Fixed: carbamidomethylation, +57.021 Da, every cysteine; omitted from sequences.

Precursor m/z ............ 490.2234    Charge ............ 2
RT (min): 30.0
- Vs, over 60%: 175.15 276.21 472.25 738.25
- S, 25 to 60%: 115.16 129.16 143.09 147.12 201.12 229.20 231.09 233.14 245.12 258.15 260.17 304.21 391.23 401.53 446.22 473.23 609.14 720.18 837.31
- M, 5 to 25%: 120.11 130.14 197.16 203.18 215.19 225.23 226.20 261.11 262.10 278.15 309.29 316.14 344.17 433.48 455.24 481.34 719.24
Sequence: AAVESMDEK
Estimated probability: 0.99
Alternative assignments: none
Modifications: none | Theoretical neutral mass: 978.4328 Da | Mass error: -0.6 ppm | Matched intensity: 37% | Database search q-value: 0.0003 | From protein: Holin (SPN3US_0086, G5DEH9) | Location: 80-88 | Observed mass: 978.432 Da
Peaks accounted for:
- a2, 115.16
- y1-H2O, 129.16
- b2, 143.09
- y1, 147.12
- y2-H2O, 258.15
- y4^2, 262.10
- y2, 276.21
- y3, 391.23
- parent-H2O^2, 481.34
- y5, 609.14
- y6, 738.25
- y7, 837.31

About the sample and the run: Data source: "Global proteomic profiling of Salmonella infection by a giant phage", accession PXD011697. The sample is from Salmonella phage SPN3US. The sample: material: cells; medium: M9CA medium with glucose. Protease for the digest: trypsin. Acquisition was done on Orbitrap Fusion Lumos. Fragments were measured at unit resolution, so match them within 0.5 m/z.